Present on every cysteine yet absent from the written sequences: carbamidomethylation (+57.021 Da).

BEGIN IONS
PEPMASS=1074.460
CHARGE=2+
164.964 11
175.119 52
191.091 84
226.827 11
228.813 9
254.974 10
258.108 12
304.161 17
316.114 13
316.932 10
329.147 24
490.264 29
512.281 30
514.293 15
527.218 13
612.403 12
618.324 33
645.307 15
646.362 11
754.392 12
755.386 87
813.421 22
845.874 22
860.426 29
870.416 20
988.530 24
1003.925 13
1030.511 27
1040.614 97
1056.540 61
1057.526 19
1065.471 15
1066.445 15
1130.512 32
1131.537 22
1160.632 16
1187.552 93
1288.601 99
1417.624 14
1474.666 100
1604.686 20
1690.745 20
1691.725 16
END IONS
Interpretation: AAADESEGETGPYDHQSVER
Certainty: near certain, 99%
Next best: n/a
Elemental formula: C87H130N26O38
Calculated mass: 2146.9039 Da
Bonds covered: 13 of 19
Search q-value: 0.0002
Taxon: Streptomyces rimosus
Precursor neutral mass: 2146.905 Da
Fragment matches:
y1	175.119
int AAD	258.108
y2	304.161
int ADE	316.114
b4	329.147
y4	490.264
b6-H2O	527.218
y5	618.324
y6	755.386
y15++	845.874
y7	870.416
parent-H2O++	1065.471
y9	1130.512
y10	1187.552
y11	1288.601
y12	1417.624
y13	1474.666
y15	1690.745

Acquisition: Species sampled: Streptomyces rimosus subsp. rimosus. Sample details: material: cells. The digesting enzyme was trypsin. Instrument = Q Exactive HF. Fragment m/z values are singly charged equivalents where a charge could be assigned, and as recorded otherwise.